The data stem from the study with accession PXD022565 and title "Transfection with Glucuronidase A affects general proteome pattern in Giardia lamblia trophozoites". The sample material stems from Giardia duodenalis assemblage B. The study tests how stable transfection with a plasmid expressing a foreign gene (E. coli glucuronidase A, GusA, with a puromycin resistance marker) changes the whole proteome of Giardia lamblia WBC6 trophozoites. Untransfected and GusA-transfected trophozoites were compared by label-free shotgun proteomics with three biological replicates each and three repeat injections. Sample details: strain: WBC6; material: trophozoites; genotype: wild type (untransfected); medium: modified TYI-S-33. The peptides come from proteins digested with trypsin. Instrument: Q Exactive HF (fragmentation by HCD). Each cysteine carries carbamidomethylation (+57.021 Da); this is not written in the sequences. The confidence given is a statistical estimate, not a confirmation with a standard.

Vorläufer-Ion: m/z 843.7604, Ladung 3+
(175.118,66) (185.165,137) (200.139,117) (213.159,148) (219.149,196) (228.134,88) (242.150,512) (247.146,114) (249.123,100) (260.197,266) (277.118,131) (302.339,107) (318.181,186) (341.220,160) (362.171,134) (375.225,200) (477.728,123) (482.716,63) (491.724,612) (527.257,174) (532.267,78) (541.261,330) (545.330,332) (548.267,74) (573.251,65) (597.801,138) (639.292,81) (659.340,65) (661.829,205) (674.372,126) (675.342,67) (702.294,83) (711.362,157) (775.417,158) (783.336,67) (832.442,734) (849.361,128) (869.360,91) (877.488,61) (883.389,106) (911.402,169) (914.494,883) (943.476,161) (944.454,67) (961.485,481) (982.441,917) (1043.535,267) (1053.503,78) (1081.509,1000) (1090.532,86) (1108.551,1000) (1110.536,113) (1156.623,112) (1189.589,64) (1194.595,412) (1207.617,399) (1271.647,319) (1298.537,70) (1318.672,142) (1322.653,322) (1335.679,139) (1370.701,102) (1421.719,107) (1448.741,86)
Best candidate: VLECHGSQAVLQVFEGTEGLDIK
Estimated confidence: 0.99
Mods: only the fixed ones; Chemical formula: C110H177N29O37S; Precursor error: +0.5 ppm; Explained intensity: 73%; Bond coverage: 15 of 22; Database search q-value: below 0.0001; Stretches of unproven order: V1-L2, E3-H5, G6-Q8, G19-L20, I22-K23
Assignments: 185.17 is a2; 200.14 is internal QV-CO; 213.16 is b2; 219.15 is internal VF-CO; 228.13 is internal QV; 242.15 is internal LQ; 247.15 is internal VF; 249.12 is internal FE-CO; 260.20 is y2; 277.12 is internal FE; 341.22 is internal VLQ; 375.23 is y3; 482.72 is b9-H2O^2; 491.72 is b9^2; 541.26 is b10^2; 545.33 is y5; 597.80 is b11^2; 639.29 is b5; 659.34 is y12-H2O^2; 661.83 is b12^2; 674.37 is y6; 711.36 is b13^2; 775.42 is y7; 832.44 is y8; 911.40 is b8; 943.48 is y9-H2O; 944.45 is y9-NH3; 961.49 is y9; 982.44 is b9; 1081.51 is b10; 1090.53 is y10-H2O; 1108.55 is y10; 1194.60 is b11; 1207.62 is y11; 1322.65 is b12; 1335.68 is y12; 1421.72 is b13